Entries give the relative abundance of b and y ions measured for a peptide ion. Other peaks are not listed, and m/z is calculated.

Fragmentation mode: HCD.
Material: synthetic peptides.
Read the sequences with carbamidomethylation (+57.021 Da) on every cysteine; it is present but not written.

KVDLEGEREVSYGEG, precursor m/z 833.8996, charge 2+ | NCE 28
205.082 | 6 "y2";
228.171 | 16 "b2";
262.103 | 14 "y3";
343.198 | 30 "b3";
425.167 | 12 "y4";
456.282 | 7 "b4";
512.199 | 14 "y5";
528.770 | 6 "b9^2";
578.304 | 16 "b10^2";
585.324 | 15 "b5";
621.820 | 27 "b11^2";
703.352 | 46 "b12^2";
731.862 | 37 "b13^2";
796.384 | 100 "b14^2";
896.411 | 12 "y8";
927.489 | 7 "b8";
1025.453 | 5 "y9";
1056.532 | 9 "b9";
1082.475 | 55 "y10";
1155.600 | 31 "b10";
1211.517 | 33 "y11";
1242.632 | 10 "b11";
1324.602 | 20 "y12";
1405.696 | 5 "b12";
1439.629 | 42 "y13";
1462.717 | 4 "b13";
1538.697 | 11 "y14"

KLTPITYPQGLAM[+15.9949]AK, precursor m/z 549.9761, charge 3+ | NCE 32
147.113 | 5 "y1";
218.150 | 6 "y2";
242.186 | 5 "b2";
343.234 | 14 "b3";
365.185 | 9 "y3";
416.223 | 100 "y8^2";
436.222 | 22 "y4";
440.287 | 6 "b4";
497.755 | 8 "y9^2";
549.307 | 9 "y5";
550.311 | 11 "b10^2";
553.371 | 14 "b5";
606.328 | 77 "y6";
654.419 | 38 "b6";
734.387 | 23 "y7";
817.482 | 53 "b7";
831.439 | 58 "y8";
994.503 | 2 "y9";
1095.550 | 2 "y10"

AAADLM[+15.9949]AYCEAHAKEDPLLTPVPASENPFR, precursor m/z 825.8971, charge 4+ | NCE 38
143.081 | 29 "b2";
175.119 | 9 "y1";
214.119 | 8 "b3";
329.146 | 19 "b4";
419.240 | 11 "y3";
442.230 | 6 "b5";
459.227 | 38 "y8^2";
508.762 | 1 "y9^2";
533.283 | 16 "y4";
557.288 | 1 "y10^2";
589.265 | 5 "b6";
660.302 | 3 "b7";
662.326 | 5 "y5";
749.358 | 25 "y6";
762.357 | 1 "b21^3";
820.395 | 22 "y7";
823.365 | 2 "b8";
917.448 | 100 "y8";
1016.516 | 5 "y9";
1113.569 | 30 "y10";
1214.616 | 4 "y11";
1327.700 | 2 "y12"

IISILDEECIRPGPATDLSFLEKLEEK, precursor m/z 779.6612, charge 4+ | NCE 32
147.113 | 24 "y1";
227.175 | 100 "b2";
276.155 | 18 "y2";
314.207 | 59 "b3";
405.198 | 9 "y3";
427.292 | 12 "b4";
444.755 | 5 "y7^2";
518.282 | 24 "y4";
518.290 | 24 "y8^2";
561.806 | 5 "y9^2";
618.348 | 11 "y10^2";
646.377 | 19 "y5";
675.861 | 4 "y11^2";
720.382 | 4 "b12^2";
726.385 | 8 "y12^2";
748.893 | 5 "b13^2";
775.420 | 23 "y6";
810.430 | 5 "y14^2";
821.081 | 9 "y21^3";
859.423 | 17 "y22^3";
883.461 | 6 "b16^2";
887.467 | 21 "y16^2";
888.504 | 31 "y7";
897.118 | 26 "y23^3";
947.497 | 8 "b25^3";
963.823 | 8 "y25^3";
965.518 | 21 "y17^2";
990.511 | 7 "b26^3";
1035.572 | 13 "y8";
1102.075 | 17 "y19^2";
1122.604 | 16 "y9";
1166.596 | 14 "y20^2";
1231.118 | 15 "y21^2";
1288.631 | 31 "y22^2";
1345.173 | 25 "y23^2"